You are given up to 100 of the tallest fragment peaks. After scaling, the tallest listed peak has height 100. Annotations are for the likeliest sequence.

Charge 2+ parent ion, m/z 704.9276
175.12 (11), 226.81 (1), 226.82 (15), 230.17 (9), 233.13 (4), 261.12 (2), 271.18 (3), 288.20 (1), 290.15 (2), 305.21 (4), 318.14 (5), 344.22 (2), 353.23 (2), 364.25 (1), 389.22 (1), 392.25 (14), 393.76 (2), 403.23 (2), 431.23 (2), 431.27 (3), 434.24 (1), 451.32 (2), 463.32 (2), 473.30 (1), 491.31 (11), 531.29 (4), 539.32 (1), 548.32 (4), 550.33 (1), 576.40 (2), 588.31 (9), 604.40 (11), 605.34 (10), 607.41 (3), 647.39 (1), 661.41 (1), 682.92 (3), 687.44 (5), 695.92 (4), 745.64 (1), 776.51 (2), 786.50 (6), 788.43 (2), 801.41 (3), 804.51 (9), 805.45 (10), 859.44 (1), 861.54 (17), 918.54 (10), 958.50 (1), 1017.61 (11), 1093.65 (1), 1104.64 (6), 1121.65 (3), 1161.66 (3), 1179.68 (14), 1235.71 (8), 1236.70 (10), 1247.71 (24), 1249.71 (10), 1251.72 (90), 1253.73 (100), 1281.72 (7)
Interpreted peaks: b6+ 861.54, b1+ 392.25, y1+ 175.12, b3+ 604.40, b2+ 491.31, y9+ 1017.61, y7+ 805.45, y8+ 918.54, y5+ 605.34, y5-NH3+ 588.31, b5+ 804.51, b5-H2O+ 786.50, b4-H2O+ 687.44, int GPY 318.14, y4-NH3+ 531.29, tag ion 305.21, y4+ 548.32, p-H2O++ 695.92, b8+ 1121.65, y2-NH3+ 271.18, y7-NH3+ 788.43, int GPYL 431.23, y7++ 403.23, a5+ 776.51, a2+ 463.32, a3+ 576.40, b2-H2O+ 473.30, y3-NH3+ 434.24, a8+ 1093.65, y2+ 288.20, a1+ 364.25
Proposed sequence: [+304.2071]-SVITVGPYLR [0.99]
Modifications: a TMTpro tag on the N-terminus
Calculated mass: 1407.8410 Da
Explained intensity: 35%
Backbone bonds with an ion: 7 of 9
Precursor neutral mass: 1407.841 Da

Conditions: The digesting enzyme was trypsin. Source instrument: Orbitrap Fusion Lumos.